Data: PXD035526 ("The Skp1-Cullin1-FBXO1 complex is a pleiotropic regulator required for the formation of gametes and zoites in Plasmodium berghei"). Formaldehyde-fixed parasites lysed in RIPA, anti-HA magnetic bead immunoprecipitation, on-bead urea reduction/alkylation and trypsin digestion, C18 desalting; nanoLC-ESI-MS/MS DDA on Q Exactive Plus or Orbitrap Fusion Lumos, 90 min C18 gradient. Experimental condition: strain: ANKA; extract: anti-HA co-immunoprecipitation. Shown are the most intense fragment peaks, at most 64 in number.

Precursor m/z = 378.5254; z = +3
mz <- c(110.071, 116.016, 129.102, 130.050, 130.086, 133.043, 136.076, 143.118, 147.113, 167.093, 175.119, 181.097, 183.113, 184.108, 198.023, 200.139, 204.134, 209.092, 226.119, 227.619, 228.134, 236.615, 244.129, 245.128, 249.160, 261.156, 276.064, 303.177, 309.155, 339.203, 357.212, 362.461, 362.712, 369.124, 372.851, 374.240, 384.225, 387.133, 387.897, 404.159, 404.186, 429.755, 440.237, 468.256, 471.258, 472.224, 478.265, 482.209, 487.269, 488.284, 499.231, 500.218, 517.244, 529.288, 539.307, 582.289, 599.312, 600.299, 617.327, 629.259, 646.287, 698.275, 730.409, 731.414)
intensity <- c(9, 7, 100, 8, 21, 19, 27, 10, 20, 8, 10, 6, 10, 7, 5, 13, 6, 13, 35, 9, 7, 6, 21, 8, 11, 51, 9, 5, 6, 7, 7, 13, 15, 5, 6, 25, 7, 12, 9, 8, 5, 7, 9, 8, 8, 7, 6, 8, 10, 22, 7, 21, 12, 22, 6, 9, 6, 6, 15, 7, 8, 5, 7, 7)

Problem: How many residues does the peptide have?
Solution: It has 9 residues.

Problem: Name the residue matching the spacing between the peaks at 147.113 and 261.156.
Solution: The distance between the peaks is 114.043, which fits the residue mass of asparagine (N), 114.043.

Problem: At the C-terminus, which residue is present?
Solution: K (lysine).

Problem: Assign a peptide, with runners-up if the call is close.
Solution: C[Carbamidomethyl]DKLENINK
Certainty: near certain
Other candidates: none

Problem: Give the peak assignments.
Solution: 147.113 y1 +K | 261.156 y2 +N | 374.240 y3 +I | 488.284 y4 +N | 617.327 y5 +E | 730.409 y6 +L | 429.755 y7^2 +K | 487.269 y8^2 +D | 276.064 b2 +C[Carbamidomethyl]D | 404.159 b3 +K | 517.244 b4 +L | 646.287 b5 +E | 129.102 y1-H2O | 130.086 y1-NH3 | 244.129 y2-NH3 | 357.212 y3-NH3 | 471.258 y4-NH3 | 599.312 y5-H2O | 600.299 y5-NH3 | 478.265 y8-H2O^2 | 387.133 b3-NH3 | 499.231 b4-H2O | 500.218 b4-NH3 | 629.259 b5-NH3 | 133.043 a1 | 372.851 p-NH3^3 | 200.139 internal-NI-CO | 228.134 internal-NI | 245.128 y2-NH3 isotope

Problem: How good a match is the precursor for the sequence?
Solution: Using the theoretical m/z of 378.5255, one obtains an error of -0.3 ppm.

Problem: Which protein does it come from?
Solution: 24 kDa ookinete surface protein (Q04620), residues 64 to 72.

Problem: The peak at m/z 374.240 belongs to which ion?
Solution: m/z 374.240 = y3; the last 3 residues (INK), charge 1+.